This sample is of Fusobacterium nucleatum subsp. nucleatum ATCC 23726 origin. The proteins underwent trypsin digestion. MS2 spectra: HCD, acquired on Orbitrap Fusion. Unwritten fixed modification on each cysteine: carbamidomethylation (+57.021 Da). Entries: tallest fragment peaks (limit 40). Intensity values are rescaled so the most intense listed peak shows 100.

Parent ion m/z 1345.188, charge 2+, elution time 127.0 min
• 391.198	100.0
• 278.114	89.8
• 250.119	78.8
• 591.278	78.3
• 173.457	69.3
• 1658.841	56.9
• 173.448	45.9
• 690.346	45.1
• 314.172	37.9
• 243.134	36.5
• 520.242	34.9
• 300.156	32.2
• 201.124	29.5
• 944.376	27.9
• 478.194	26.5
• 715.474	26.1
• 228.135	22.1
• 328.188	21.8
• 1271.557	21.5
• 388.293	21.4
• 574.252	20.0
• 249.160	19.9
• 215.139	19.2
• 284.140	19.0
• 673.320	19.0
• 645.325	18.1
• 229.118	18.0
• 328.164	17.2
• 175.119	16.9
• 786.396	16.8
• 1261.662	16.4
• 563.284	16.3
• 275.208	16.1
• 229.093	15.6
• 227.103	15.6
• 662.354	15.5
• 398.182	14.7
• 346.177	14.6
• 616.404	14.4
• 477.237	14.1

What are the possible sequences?
NYIEAVLDLPWNSETNDVLDLKK
Assignment confidence: secure

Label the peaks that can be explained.
| m/z | ion |
|---|---|
| 391.198 | b3 |
| 278.114 | b2 |
| 250.119 | a2 |
| 591.278 | b5 |
| 1658.841 | y14 |
| 690.346 | b6 |
| 314.172 | int. IEA |
| 243.134 | int. IE |
| 520.242 | b4 |
| 300.156 | int. EAV |
| 201.124 | int. LD-CO |
| 715.474 | y6 |
| 328.188 | int. VLD |
| 388.293 | y3 |
| 574.252 | b5-NH3 |
| 215.139 | int. IE-CO |
| 284.140 | int. PW |
| 673.320 | b6-NH3 |
| 229.118 | int. LD |
| 1261.662 | y11 |
| 563.284 | a5 |
| 275.208 | y2 |
| 662.354 | a6 |
| 398.182 | int. PWN |
| 616.404 | y5 |
| 477.237 | int. YIEA |

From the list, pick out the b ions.
b2, b3, b4, b5 and b6.